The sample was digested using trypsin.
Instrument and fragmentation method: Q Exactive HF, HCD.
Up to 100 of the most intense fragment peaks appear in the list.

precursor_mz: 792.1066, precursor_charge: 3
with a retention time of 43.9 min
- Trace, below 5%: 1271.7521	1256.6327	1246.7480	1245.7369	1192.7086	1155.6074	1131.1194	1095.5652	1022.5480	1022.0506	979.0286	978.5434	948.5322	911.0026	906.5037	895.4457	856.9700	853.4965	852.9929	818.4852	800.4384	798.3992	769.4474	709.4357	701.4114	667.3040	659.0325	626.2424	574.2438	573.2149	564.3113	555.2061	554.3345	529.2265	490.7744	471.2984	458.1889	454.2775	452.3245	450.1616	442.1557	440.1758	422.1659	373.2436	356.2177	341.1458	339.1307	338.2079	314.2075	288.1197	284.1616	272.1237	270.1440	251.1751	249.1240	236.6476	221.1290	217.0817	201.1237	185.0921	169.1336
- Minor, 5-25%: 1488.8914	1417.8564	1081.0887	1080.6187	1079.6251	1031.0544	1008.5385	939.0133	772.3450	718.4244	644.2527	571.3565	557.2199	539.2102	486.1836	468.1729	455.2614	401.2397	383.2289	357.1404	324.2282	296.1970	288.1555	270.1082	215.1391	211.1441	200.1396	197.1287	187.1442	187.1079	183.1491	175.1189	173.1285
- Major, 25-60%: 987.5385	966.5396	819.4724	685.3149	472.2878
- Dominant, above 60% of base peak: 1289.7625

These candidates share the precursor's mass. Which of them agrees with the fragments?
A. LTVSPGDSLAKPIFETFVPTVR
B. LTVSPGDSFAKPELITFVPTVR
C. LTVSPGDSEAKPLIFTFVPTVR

Candidate C, LTVSPGDSEAKPLIFTFVPTVR.

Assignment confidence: 99%
What each peak is: 1289.7625 -> y11; 966.5396 -> y8; 472.2878 -> y4; 987.5385 -> y18^2+; 819.4724 -> y7; 296.1970 -> b3-H2O; 215.1391 -> b2; 197.1287 -> b2-H2O; 270.1082 -> PGD internal; 718.4244 -> y6; 187.1442 -> a2; 1031.0544 -> y19^2+; 557.2199 -> PGDSEA internal; 571.3565 -> y5; 1079.6251 -> y9; 357.1404 -> SPGD internal; 486.1836 -> PGDSE internal; 187.1079 -> VS internal; 211.1441 -> PL internal; 1417.8564 -> y12; 401.2397 -> b4; 175.1189 -> y1; 288.1555 -> TVS internal; 455.2614 -> y4-NH3; 1488.8914 -> y13; 173.1285 -> TV-CO internal; 324.2282 -> PLI internal; 183.1491 -> PL-CO internal; 939.0133 -> y17^2+; 383.2289 -> b4-H2O; 200.1396 -> AK internal; 201.1237 -> TV internal; 853.4965 -> y15^2+ isotope; 1192.7086 -> y10; 270.1440 -> TVS-H2O internal; 852.9929 -> y15^2+; 709.4357 -> y12^2+; 979.0286 -> y18-NH3^2+; 554.3345 -> y5-NH3; 221.1290 -> FT-CO internal; 249.1240 -> FT internal; 1271.7521 -> y11-H2O; 452.3245 -> KPLI internal; 284.1616 -> VSP internal; 1022.5480 -> y19-NH3^2+; 373.2436 -> a4; 288.1197 -> SEA internal; 1131.1194 -> y21^2+; 185.0921 -> SP internal; 948.5322 -> y8-H2O; 236.6476 -> y4^2+; 217.0817 -> SE internal; 314.2075 -> b3; 471.2984 -> PLIF internal; 1022.0506 -> y19-H2O^2+; 454.2775 -> y4-H2O